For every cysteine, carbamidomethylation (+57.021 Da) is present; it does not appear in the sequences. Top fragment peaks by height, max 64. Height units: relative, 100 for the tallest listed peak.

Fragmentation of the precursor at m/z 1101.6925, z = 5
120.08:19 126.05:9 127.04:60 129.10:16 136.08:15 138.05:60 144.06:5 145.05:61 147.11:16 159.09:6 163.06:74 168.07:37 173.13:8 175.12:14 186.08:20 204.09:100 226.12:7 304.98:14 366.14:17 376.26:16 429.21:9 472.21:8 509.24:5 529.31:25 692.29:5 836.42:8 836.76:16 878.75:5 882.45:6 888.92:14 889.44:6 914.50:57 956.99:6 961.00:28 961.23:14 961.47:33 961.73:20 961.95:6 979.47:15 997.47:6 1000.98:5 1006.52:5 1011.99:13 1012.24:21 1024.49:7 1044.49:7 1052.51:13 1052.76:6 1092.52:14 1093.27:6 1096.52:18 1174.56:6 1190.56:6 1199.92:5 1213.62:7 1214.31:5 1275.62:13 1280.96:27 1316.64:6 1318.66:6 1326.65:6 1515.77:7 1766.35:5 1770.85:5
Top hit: none found

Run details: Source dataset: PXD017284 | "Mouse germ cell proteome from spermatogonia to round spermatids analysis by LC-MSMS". The material is from Mus musculus. Sample details: material: male germ cells; fraction: fraction 4. The digesting enzyme was trypsin. Instrument: Q Exactive HF; fragmentation: HCD.